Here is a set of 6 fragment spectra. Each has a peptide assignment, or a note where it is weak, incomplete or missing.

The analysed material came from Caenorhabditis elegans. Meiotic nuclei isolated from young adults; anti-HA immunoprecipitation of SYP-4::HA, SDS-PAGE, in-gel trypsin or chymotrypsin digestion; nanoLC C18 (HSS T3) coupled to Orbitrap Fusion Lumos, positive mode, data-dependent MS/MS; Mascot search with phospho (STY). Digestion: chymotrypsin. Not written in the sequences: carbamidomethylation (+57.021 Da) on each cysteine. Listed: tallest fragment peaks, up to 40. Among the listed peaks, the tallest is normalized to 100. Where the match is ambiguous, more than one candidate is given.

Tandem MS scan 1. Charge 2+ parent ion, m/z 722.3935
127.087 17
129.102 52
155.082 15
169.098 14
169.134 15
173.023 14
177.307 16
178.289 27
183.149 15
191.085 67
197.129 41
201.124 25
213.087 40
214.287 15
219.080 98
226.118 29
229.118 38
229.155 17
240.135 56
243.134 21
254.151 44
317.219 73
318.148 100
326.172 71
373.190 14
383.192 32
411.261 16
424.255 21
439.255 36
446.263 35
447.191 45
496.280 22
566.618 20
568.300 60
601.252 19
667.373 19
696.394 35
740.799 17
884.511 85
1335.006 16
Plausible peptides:
* M[Oxidation]AVEIPDLIEKGL, 0.95
Molecular formula: C64H110N14O21S
Backbone bonds with an ion: 6 of 12
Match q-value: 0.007
Organism: Caenorhabditis elegans
Order taken from the database: M1-A2, P6-I9, K11-L13
Marked peaks: b2-CH4SO+ = 155.082, a2+ = 191.085, b2+ = 219.080, b3-CH4SO+ = 254.151, y3+ = 317.219, b3+ = 318.148, internal IPD = 326.172, b4-CH4SO+ = 383.192, internal VEIP = 439.255, y4+ = 446.263, b4+ = 447.191, b5-CH4SO+ = 496.280, internal PDLIE = 568.300, internal PDLIEK = 696.394, y8+ = 884.511

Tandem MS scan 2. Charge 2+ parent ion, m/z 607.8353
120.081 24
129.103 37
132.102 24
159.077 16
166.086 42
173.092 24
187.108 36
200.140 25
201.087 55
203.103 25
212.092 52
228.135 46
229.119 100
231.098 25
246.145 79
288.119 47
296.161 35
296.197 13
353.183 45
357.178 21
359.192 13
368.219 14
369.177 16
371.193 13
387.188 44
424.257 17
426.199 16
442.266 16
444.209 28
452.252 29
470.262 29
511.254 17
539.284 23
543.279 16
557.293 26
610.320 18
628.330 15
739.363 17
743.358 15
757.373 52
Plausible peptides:
* EAIGVSAEVINL, 0.99
Molecular formula: C53H91N13O19
Backbone bonds with an ion: 8 of 11
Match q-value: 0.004
Organism: Caenorhabditis elegans
Order taken from the database: E1-A2, I3-G4, V9-I10
Marked peaks: y1+ = 132.102, internal SA = 159.077, a2+ = 173.092, internal VS = 187.108, b2+ = 201.087, y2-H2O+ = 228.135, y2-NH3+ = 229.119, y2+ = 246.145, internal SAE = 288.119, b3-H2O+ = 296.161, b4-H2O+ = 353.183, b4+ = 371.193, internal VSAE = 387.188, a5+ = 442.266, b5-H2O+ = 452.252, b5+ = 470.262, b6-H2O+ = 539.284, b6+ = 557.293, b7-H2O+ = 610.320, b7+ = 628.330, b8-H2O+ = 739.363, b8+ = 757.373

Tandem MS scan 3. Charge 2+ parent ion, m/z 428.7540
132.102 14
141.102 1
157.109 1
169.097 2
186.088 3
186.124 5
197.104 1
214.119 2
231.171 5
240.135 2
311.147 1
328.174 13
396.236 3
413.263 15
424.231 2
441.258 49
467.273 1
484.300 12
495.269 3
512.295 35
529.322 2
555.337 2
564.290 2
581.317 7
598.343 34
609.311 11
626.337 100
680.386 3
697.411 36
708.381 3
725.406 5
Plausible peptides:
* RGNLANVI, 0.65
* RGNLANVL, 0.30
Leucine and isoleucine cannot be told apart here.
Marked peaks (first sequence): y1+ = 132.102, internal AN = 186.088, internal NV-CO = 186.124, b2-NH3+ = 197.104, internal NV = 214.119, y2+ = 231.171, b3-NH3+ = 311.147, b3+ = 328.174, a4+ = 413.263, b4-NH3+ = 424.231, b4+ = 441.258, a5+ = 484.300, b5-NH3+ = 495.269, b5+ = 512.295, a6+ = 598.343, b6-NH3+ = 609.311, b6+ = 626.337, a7+ = 697.411, b7-NH3+ = 708.381, b7+ = 725.406

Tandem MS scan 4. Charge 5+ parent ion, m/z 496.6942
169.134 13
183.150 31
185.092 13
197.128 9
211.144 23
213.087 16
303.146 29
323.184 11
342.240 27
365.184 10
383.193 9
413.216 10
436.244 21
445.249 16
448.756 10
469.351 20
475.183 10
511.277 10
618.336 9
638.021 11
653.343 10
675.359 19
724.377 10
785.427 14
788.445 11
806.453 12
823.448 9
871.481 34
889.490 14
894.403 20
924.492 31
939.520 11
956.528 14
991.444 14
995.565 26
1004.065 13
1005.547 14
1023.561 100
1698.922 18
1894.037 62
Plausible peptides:
* KGHDASKTVVPVVGGHAGITIIPLL, 0.90
Molecular formula: C113H191N31O31
Backbone bonds with an ion: 8 of 24
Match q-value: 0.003
Organism: Caenorhabditis elegans
Order taken from the database: K1-H3, D4-K7, P11-H16, A17-T20, P23-L25
Marked peaks: internal VP-CO = 169.134, internal IP-CO = 183.150, internal VP = 197.128, internal IP = 211.144, b3+ = 323.184, y3+ = 342.240, b8++ = 413.216, b20+++ = 638.021, b7+ = 724.377, b16++ = 785.427, b9+ = 924.492, b20++ = 956.528, a10+ = 995.565, b21-H2O++ = 1004.065, b10-H2O+ = 1005.547, b10+ = 1023.561, b20-H2O+ = 1894.037

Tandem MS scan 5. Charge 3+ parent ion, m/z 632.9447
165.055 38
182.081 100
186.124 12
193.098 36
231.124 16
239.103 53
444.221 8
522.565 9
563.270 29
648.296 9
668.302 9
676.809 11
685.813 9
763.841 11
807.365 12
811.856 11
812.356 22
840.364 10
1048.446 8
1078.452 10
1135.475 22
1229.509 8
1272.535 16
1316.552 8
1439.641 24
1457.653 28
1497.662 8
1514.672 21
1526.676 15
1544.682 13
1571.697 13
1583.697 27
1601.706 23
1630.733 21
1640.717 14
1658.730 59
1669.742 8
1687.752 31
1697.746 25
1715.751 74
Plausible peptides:
* GSGGGKHSSGGGSRGGSSSGGGY, 0.90
Molecular formula: C72H113N29O32
Backbone bonds with an ion: 9 of 22
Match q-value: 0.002
Organism: Homo sapiens
Order taken from the database: G1-K6, S9-S17
Marked peaks: y1+ = 182.081, internal GK = 186.124, y2+ = 239.103, b6+ = 444.221, b7-H2O+ = 563.270, b17-H2O++ = 676.809, b17++ = 685.813, b19-H2O++ = 763.841, y15+ = 1229.509, y16+ = 1316.552, b18-H2O+ = 1439.641, b18+ = 1457.653, b19-H2O+ = 1526.676, b19+ = 1544.682, b20-H2O+ = 1583.697, b20+ = 1601.706, a21+ = 1630.733, b21-H2O+ = 1640.717, b21+ = 1658.730, a22+ = 1687.752, b22-H2O+ = 1697.746, b22+ = 1715.751

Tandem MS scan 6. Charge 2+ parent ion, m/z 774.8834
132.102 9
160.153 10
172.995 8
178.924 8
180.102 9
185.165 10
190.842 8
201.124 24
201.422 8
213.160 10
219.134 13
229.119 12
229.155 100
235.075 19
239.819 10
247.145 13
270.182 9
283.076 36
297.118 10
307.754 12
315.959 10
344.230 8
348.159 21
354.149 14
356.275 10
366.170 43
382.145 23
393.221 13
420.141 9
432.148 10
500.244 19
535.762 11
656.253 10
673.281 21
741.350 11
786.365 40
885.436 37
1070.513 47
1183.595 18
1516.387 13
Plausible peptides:
* KEADNDIVNAIM[Oxidation]SL, 0.99
Molecular formula: C64H109N17O25S
Backbone bonds with an ion: 8 of 13
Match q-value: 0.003
Organism: Caenorhabditis elegans
Order taken from the database: K1-D6
Marked peaks: y1+ = 132.102, internal IV-CO = 185.165, y2-H2O+ = 201.124, internal IV = 213.160, y2+ = 219.134, internal DI = 229.119, internal M[Oxidation]S = 235.075, y3-H2O+ = 348.159, y3+ = 366.170, b9++ = 500.244, b10++ = 535.762, b6-NH3+ = 656.253, b6+ = 673.281, b7+ = 786.365, b8+ = 885.436, b10+ = 1070.513, b11+ = 1183.595